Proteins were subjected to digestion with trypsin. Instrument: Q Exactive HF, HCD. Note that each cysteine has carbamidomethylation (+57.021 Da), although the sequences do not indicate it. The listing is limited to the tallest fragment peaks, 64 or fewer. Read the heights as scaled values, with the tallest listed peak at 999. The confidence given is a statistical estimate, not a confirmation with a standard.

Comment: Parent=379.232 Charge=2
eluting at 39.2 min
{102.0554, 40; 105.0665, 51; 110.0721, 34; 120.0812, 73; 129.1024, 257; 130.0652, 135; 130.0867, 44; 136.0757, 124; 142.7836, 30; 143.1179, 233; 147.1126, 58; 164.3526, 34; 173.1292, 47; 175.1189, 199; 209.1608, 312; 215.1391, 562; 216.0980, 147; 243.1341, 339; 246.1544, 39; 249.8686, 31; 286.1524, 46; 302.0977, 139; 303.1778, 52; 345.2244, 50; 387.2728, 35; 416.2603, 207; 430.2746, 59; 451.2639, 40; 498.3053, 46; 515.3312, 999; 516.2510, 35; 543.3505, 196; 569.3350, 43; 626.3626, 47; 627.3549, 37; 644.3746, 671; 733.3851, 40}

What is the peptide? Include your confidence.
[Acetyl]-SIVALGR (confident, 98%)

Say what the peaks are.
102.0554 [a1], 175.1189 [y1], 215.1391 [a2], 243.1341 [b2], 345.2244 [y3], 416.2603 [y4], 498.3053 [y5-NH3], 515.3312 [y5]